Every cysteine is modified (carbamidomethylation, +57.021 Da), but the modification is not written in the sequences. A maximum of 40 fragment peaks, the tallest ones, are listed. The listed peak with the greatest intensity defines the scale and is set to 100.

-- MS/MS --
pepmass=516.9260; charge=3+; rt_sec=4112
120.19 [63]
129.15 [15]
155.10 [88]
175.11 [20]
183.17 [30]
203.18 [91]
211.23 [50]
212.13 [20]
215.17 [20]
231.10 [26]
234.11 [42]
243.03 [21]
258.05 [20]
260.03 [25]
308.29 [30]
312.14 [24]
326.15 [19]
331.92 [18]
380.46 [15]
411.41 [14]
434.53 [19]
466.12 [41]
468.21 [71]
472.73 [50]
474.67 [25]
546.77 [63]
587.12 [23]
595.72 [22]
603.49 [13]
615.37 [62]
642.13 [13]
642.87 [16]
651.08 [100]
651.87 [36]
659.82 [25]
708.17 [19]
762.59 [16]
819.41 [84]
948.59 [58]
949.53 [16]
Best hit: VMQEIEGFFGVHR
Estimated probability: 99%
Explained intensity: 43%
Backbone bonds with an ion: 8 of 12
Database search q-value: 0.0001
Stretches of unproven order: V1-M2, E4-I5, G7-F8, G10-V11
Annotation: imm. F = 120.19, y1 = 175.11, a2 = 203.18, b2 = 231.10, y5++ = 308.29, y2 = 312.14, y4 = 468.21, y8++ = 474.67, y10++ = 595.72, y5 = 615.37, y11++ = 659.82, y7 = 819.41, y8 = 948.59, y8 M+1 = 949.53

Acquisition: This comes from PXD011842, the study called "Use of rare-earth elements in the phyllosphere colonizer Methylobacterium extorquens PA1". The sample is from Methylorubrum extorquens PA1. Proteolytic enzyme: trypsin. Run on Orbitrap Fusion, fragmented with HCD. MS2 resolution: low (0.5 m/z tolerance).